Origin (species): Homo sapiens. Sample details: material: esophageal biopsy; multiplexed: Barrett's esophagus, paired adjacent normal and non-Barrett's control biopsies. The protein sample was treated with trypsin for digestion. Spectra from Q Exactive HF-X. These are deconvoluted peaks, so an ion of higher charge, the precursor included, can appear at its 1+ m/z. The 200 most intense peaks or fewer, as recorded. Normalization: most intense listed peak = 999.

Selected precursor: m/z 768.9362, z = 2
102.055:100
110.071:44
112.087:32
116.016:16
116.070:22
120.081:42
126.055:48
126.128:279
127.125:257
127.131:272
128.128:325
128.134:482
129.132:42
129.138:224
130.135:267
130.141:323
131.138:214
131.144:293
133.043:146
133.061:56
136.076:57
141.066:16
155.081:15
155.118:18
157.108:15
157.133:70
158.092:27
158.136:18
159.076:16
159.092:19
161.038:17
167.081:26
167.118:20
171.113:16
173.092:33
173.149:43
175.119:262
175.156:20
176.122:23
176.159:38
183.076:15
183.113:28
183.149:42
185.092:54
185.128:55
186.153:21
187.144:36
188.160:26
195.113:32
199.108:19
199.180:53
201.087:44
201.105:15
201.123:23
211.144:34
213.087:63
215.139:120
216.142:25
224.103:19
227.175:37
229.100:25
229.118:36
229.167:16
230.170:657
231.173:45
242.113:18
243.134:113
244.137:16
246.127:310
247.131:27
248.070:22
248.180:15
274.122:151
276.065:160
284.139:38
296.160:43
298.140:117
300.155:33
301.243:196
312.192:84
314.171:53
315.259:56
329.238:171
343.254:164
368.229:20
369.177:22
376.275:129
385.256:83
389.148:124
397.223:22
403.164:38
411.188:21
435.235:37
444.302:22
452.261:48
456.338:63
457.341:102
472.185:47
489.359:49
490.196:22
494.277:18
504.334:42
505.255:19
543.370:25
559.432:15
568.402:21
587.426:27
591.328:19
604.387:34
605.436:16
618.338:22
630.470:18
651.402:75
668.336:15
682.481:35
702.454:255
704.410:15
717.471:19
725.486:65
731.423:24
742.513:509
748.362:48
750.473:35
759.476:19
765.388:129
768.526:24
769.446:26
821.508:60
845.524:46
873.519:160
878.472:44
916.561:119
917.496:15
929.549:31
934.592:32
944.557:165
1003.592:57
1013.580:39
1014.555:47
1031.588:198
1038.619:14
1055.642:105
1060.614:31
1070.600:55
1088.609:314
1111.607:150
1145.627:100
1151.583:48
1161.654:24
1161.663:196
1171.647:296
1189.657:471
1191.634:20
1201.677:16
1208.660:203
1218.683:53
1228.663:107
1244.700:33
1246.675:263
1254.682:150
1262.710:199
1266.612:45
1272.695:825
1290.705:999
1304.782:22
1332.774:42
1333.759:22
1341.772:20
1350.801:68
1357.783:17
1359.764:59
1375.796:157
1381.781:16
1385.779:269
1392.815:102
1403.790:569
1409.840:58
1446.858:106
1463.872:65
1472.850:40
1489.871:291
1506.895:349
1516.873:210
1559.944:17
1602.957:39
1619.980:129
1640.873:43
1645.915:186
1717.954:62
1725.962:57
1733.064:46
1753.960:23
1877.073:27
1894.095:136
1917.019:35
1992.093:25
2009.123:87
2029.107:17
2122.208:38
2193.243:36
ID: C[+57.0215]IESLIAVFQK[+229.1629] [favoured]
What each peak is: immonium E at 102.055 | immonium F at 120.081 | reporter ion at 126.128 | reporter ion at 127.125 | reporter ion at 127.131 | reporter ion at 128.128 | reporter ion at 128.134 | reporter ion at 129.132 | reporter ion at 129.138 | reporter ion at 130.135 | reporter ion at 130.141 | reporter ion at 131.138 | reporter ion at 131.144 | a1 at 133.043 | intact tag at 230.170 | intact tag isotope at 231.173 | a2 at 246.127 | a2 isotope at 247.131 | b2 at 274.122 | y1 at 376.275 | b3 at 403.164 | b4-H2O at 472.185 | b4 at 490.196 | y2 at 504.334 | y3 at 651.402 | y4 at 750.473 | y5 at 821.508 | y6 at 934.592